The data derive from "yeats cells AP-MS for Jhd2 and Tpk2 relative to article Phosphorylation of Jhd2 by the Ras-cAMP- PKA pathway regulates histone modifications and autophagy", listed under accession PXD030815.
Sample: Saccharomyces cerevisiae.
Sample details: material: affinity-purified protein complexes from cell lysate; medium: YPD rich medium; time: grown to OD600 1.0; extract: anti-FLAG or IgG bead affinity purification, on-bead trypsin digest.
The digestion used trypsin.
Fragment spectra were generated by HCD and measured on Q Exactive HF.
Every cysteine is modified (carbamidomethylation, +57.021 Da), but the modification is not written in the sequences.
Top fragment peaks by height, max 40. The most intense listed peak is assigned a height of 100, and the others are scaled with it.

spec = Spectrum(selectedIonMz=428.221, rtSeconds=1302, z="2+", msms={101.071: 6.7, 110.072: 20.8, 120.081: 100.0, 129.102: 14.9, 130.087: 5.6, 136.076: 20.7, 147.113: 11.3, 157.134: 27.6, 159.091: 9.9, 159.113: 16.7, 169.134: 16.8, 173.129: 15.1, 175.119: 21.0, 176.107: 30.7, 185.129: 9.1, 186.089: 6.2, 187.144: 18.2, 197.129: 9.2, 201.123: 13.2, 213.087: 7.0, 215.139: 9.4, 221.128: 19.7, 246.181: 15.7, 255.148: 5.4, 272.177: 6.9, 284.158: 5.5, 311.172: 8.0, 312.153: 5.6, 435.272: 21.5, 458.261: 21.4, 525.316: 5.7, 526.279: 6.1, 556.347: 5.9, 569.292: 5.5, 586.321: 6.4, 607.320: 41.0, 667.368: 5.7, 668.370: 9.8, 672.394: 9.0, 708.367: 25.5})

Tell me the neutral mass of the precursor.
Taking the proton mass 1.00728 off the m/z and then multiplying by 2 gives 854.427 Da.

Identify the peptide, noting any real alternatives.
1. FTGDFLR 95%

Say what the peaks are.
175.119 (y1+) | 435.272 (y3+) | 607.320 (y5+) | 708.367 (y6+) | 221.128 (a2+) | 120.081 (F immonium)

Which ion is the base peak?
The identity of the m/z 120.081 peak is F immonium: the immonium ion of phenylalanine.

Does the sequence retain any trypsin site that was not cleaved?
Missed sites: 0.